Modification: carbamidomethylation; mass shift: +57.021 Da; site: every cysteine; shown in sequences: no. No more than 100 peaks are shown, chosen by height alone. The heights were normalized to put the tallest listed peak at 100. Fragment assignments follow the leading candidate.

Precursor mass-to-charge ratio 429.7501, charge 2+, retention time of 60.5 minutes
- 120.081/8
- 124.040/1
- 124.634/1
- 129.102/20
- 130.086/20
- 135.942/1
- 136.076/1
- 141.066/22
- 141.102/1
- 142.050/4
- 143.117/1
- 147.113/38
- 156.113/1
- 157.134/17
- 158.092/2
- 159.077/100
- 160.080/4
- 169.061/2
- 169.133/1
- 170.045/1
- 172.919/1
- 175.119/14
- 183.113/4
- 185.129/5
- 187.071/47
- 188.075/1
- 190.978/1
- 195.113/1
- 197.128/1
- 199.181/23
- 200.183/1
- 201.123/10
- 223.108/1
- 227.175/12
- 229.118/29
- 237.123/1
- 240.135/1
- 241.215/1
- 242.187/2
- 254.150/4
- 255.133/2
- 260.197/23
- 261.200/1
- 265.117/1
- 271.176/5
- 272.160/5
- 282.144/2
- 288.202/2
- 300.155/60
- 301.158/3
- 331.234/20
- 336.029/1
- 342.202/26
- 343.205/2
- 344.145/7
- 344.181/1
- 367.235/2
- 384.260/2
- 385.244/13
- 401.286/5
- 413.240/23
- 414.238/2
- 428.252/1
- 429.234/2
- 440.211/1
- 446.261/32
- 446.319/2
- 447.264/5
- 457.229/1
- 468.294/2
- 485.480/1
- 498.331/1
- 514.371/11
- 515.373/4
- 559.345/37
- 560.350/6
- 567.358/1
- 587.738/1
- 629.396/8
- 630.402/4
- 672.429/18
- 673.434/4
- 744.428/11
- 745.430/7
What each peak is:
y1 +K: 147.113
y2 +I: 260.197
y3 +A: 331.234
y4 +D: 446.261
y5 +I: 559.345
y6 +L: 672.429
b2 +DA: 187.071
b3 +L: 300.155
b4 +I: 413.240
y1-H2O: 129.102
y1-NH3: 130.086
y2-H2O: 242.187
y4-H2O: 428.252
b2-H2O: 169.061
b3-H2O: 282.144
a2: 159.077
a3: 272.160
a4: 385.244
AL-CO internal: 157.134
AL internal: 185.129
LI-CO internal: 199.181
ID-CO internal: 201.123
LI internal: 227.175
ID internal: 229.118
LID internal: 342.202
a2 13C: 160.080
b2 13C: 188.075
LI-CO internal 13C: 200.183
y2 13C: 261.200
b3 13C: 301.158
LID internal 13C: 343.205
y4 13C: 447.264
y5 13C: 560.350
y6 13C: 673.434
What it could be:
1. DALIDAIK	99%
Modifications: none | Molecular formula: C38H67N9O13 | Calculated mass: 857.4858 Da | Share of listed intensity explained: 79% | Precursor neutral mass: 857.486 Da

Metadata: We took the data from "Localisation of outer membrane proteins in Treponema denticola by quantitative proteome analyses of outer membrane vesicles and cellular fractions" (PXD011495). Derived from Treponema denticola ATCC 35405. Recorded for this sample: strain: ATCC 35405. Cleaved with trypsin. The mass spectrometer was Q Exactive.